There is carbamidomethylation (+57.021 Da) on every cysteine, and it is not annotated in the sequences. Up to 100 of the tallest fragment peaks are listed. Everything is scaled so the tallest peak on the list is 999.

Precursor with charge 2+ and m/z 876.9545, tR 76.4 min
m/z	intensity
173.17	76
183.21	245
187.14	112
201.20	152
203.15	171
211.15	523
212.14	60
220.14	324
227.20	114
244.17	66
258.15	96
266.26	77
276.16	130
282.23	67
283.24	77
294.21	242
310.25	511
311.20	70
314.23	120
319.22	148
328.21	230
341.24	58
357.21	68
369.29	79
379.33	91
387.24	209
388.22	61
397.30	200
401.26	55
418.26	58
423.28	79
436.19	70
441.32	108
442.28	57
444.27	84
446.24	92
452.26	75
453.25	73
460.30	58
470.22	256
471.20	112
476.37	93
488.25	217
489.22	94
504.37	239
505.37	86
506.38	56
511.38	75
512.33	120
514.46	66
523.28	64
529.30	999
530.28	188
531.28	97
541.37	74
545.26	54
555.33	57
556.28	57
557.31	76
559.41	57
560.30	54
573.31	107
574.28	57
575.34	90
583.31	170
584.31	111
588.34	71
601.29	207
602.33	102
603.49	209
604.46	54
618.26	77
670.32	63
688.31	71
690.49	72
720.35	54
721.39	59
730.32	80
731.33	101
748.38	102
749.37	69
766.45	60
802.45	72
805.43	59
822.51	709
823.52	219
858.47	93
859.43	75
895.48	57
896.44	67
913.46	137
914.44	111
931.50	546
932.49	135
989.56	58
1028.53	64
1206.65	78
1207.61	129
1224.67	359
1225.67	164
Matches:
1. SLLSSAENEPPVPLVSN (confidence 99%)
Modified residues: none | Calculated mass: 1751.8941 Da | Precursor error: +0.2 ppm | Explained intensity: 46% | Backbone bonds with an ion: 12 of 16 | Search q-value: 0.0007 | Source protein: Carbonic anhydrase 3 (CA3, P07451) | Location: 227-243 | Peptide ends: one end was not made by the enzyme | Order taken from the database: S1-L2, P11-V12, P13-L14, S16-N17
Ion assignments: a2 (173.17), b2-H2O (183.21), b2 (201.20), y2-NH3 (203.15), y2 (220.14), b3 (314.23), y3 (319.22), b4 (401.26), a5 (460.30), b5-H2O (470.22), b5 (488.25), b5 13C (489.22), y5-H2O (511.38), y5-NH3 (512.33), y5 (529.30), y5 13C (530.28), b6-H2O (541.37), b6 (559.41), b7-H2O (670.32), b7 (688.31), b8 (802.45), y8-NH3 (805.43), y8 (822.51), y8 13C (823.52), b9-H2O (913.46), b9 (931.50), b9 13C (932.49), b10 (1028.53), b12-H2O (1206.65), b12-NH3 (1207.61), b12 (1224.67), b12 13C (1225.67)

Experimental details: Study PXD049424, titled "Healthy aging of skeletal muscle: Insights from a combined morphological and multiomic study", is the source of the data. Sampled organism(s): Homo sapiens. Sample details: material: skeletal muscle biopsy; clinical group: healthy (no neuromuscular disorder); extract: whole tissue protein lysate, tryptic digest. Digestion protease: trypsin. Acquisition details: instrument Orbitrap Fusion Lumos, fragmentation HCD. Expect fragment mass errors of up to 0.5 m/z.